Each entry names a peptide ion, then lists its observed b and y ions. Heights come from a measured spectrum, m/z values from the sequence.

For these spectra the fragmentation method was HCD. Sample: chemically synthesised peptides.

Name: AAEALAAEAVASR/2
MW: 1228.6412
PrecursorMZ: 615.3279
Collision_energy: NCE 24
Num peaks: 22
143.081 16 b2
175.119 10 y1
262.151 9 y2
272.124 20 b3
333.188 19 y3
343.161 32 b4
432.257 15 y4
456.245 33 b5
503.294 14 y5
527.282 27 b6
544.291 3 y11^2
598.320 12 b7
632.336 33 y6
703.373 62 y7
727.362 9 b8
774.410 100 y8
798.399 8 b9
887.495 39 y9
897.468 10 b10
958.532 21 y10
968.505 4 b11
1087.574 3 y11

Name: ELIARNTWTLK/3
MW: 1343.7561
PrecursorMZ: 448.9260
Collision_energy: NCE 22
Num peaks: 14
147.113 5 y1
243.134 3 b2
260.197 2 y2
274.166 1 y4^2
324.689 2 y5^2
361.245 10 y3
381.711 1 y6^2
459.761 22 y7^2
495.280 100 y8^2
547.324 10 y4
551.822 64 y9^2
608.364 3 y10^2
648.372 3 y5
762.414 2 y6

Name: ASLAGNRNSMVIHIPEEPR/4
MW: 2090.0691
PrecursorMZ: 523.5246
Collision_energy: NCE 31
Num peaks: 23
159.076 14 b2
175.119 5 y1
272.172 28 y2
314.158 11 y5^2
343.198 2 b4
401.214 4 y3
439.230 8 y7^2
495.772 3 y8^2
530.257 4 y4
545.306 1 y9^2
564.626 2 y14^3
583.634 14 y15^3
607.309 40 b17^3
607.313 40 y16^3
627.310 100 y5
645.007 16 y17^3
654.342 6 y11^2
674.018 14 y18^3
676.349 3 b13^2
711.364 2 y12^2
740.394 17 y6
877.453 10 y7
990.537 2 y8

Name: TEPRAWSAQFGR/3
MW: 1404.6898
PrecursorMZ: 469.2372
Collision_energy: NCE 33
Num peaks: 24
175.119 3 y1
190.108 1 y3^2
231.098 9 b2
232.140 3 y2
254.137 1 y4^2
278.148 1 b5^2
289.656 1 y5^2
371.188 1 b6^2
379.209 7 y3
414.704 1 b7^2
450.222 1 b8^2
507.267 6 y4
539.781 1 y9^2
555.289 1 b5
578.305 4 y5
588.307 100 y10^2
652.828 2 y11^2
665.337 3 y6
741.368 1 b6
828.400 1 b7
851.416 1 y7
899.437 1 b8
922.453 3 y8
1027.496 1 b9

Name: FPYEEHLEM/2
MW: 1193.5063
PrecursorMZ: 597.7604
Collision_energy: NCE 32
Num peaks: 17
150.058 38 y1
245.128 29 b2
279.101 16 y2
402.172 34 b6^2
408.192 6 b3
458.714 21 b7^2
523.235 20 b8^2
524.226 100 y8^2
529.244 22 y4
537.234 9 b4
658.286 15 y5
666.277 10 b5
787.329 34 y6
803.336 66 b6
916.420 11 b7
950.392 75 y7
1047.445 37 y8

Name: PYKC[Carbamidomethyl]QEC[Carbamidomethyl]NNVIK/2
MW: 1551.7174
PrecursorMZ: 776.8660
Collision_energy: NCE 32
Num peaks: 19
147.113 36 y1
260.197 45 y2
261.123 37 b2
389.218 21 b3
473.308 6 y4
549.249 19 b4
582.760 6 y9^2
587.351 7 y5
597.737 41 b9^2
646.808 80 y10^2
677.308 7 b5
728.340 22 y11^2
747.382 23 y6
876.424 33 y7
1004.483 31 y8
1080.424 5 b8
1164.514 100 y9
1194.467 17 b9
1292.609 31 y10

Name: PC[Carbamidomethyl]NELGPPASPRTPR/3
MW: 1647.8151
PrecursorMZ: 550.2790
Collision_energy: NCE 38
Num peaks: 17
175.119 17 y1
258.091 37 b2
272.172 10 y2
372.134 13 b3
373.219 4 y3
441.251 10 y8^2
489.778 60 y9^2
501.176 16 b4
518.288 100 y10^2
574.830 66 y11^2
626.373 3 y5
639.352 28 y12^2
696.373 74 y13^2
776.388 65 y14^2
881.495 9 y8
978.548 4 y9
1035.569 7 y10

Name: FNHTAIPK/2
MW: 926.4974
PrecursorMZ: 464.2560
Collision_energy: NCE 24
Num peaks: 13
147.113 10 y1
244.166 100 y2
262.119 19 b2
333.700 36 y6^2
390.722 21 y7^2
399.178 9 b3
428.287 5 y4
500.225 5 b4
529.334 14 y5
571.262 19 b5
666.393 32 y6
684.346 45 b6
780.436 4 y7

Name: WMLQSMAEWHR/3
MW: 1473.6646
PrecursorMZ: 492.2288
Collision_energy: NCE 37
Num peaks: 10
175.119 100 y1
312.178 30 y2
318.127 9 b2
431.211 7 b3
498.257 62 y3
627.300 39 y4
698.337 88 y5
829.377 39 y6
916.409 71 y7
1044.468 22 y8

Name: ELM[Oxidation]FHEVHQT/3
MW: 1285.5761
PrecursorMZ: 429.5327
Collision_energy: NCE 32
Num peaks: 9
120.066 42 y1
243.134 21 b2
248.124 33 y2
375.680 100 y6^2
385.183 58 y3
449.214 83 y7^2
522.732 62 y8^2
613.294 35 y5
750.353 45 y6

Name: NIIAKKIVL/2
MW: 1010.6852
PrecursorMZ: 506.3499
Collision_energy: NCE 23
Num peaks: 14
132.102 30 y1
228.134 80 b2
231.170 20 y2
341.218 22 b3
392.786 39 y7^2
440.803 21 b8^2
449.328 12 y8^2
472.349 5 y4
600.444 12 y5
668.445 6 b6
671.481 47 y6
781.529 20 b7
784.565 100 y7
880.598 4 b8

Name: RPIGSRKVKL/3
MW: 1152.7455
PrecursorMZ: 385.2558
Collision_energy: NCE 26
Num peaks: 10
132.102 27 y1
260.197 7 y2
334.204 6 b6^2
398.251 18 b7^2
447.785 25 b8^2
487.360 2 y4
499.329 13 y9^2
511.833 100 b9^2
787.515 4 y7
997.652 3 y9